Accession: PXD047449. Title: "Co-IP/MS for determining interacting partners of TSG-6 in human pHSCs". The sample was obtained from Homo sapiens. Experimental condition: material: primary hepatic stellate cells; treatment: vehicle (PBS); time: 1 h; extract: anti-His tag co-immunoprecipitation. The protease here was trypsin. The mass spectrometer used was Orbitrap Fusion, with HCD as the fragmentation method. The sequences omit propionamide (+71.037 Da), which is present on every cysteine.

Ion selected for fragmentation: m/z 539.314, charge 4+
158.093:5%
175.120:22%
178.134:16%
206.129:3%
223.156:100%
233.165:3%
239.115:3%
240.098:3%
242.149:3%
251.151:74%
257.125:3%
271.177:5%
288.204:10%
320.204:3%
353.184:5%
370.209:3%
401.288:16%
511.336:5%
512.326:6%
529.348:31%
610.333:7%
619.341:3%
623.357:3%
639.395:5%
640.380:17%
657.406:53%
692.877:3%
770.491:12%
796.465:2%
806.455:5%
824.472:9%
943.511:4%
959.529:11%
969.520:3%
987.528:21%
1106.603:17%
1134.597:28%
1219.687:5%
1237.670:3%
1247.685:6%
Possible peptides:
#1 HIPIAGRDITYFIQQLLR [0.90]
Intensity explained: 71%; Bonds covered: 8 of 17; Measured neutral mass: 2153.227 Da
Interpreted peaks:
| m/z | ion |
|---|---|
| 223.156 | a2 |
| 251.151 | b2 |
| 657.406 | y5 |
| 529.348 | y4 |
| 175.120 | y1 |
| 640.380 | y5-NH3 |
| 401.288 | y3 |
| 770.491 | y6 |
| 288.204 | y2 |
| 610.333 | b11-H2O++ |
| 512.326 | y4-NH3 |
| 158.093 | y1-NH3 |
| 511.336 | y4-H2O |
| 271.177 | y2-NH3 |
| 619.341 | b11++ |
| 257.125 | int QQ |
| 1237.670 | b11 |
| 242.149 | int IQ |
| 370.209 | int IQQ |
| 692.877 | b12++ |